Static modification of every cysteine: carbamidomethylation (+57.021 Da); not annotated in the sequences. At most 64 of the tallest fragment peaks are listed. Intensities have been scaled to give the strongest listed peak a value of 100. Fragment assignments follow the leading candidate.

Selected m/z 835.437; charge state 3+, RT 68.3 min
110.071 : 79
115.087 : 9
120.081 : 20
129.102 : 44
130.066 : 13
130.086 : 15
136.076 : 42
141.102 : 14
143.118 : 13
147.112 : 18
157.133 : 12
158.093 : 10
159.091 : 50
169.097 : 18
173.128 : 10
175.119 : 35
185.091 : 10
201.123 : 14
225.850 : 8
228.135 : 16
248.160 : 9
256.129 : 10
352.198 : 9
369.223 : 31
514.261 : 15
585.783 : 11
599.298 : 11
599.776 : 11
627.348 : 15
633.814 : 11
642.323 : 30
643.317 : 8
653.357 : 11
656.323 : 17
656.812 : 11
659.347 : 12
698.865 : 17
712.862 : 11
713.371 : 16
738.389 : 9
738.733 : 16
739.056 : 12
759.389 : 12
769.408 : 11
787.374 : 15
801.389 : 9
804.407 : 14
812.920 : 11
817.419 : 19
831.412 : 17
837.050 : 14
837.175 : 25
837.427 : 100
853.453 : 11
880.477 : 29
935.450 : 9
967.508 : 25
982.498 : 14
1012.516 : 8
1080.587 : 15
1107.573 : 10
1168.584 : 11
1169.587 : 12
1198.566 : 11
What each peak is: 147.112 y1 +K; 248.160 y2 +T; 599.298 y5 +SYT; 880.477 y8 +PAL; 967.508 y9 +S; 1080.587 y10 +L; 514.261 b4; 627.348 b5 +L; 787.374 b6 +C; 1198.566 b10; 599.776 b10++; 656.323 b11++ +I; 712.862 b12++ +L; 769.408 b13++ +L; 812.920 b14++ +S; 129.102 y1-H2O; 130.086 y1-NH3; 804.407 b14-NH3++; 256.129 int(SPA); 136.076 Imm-Y
Shortlist:
1) IRDELCKN[Ammonia-loss]GEILLSPALSYTTK: 70%

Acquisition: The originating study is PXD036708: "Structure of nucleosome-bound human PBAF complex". The sample was sourced from Homo sapiens. Structural study of the recombinant 13-subunit human PBAF chromatin remodeling complex bound to an in vitro acetylated nucleosome in the ADP-BeF3 state. Cross-linking mass spectrometry of the PBAF-nucleosome complex supported cryo-EM model building; the three runs are repeat injections of one cross-linked sample. Experimental condition: strain: Expi293F; material: purified recombinant PBAF complex bound to acetylated nucleosome; treatment: DSS cross-linking with ADP-BeF3. The digesting enzyme was trypsin. MS instrument: Q Exactive | fragmentation: HCD.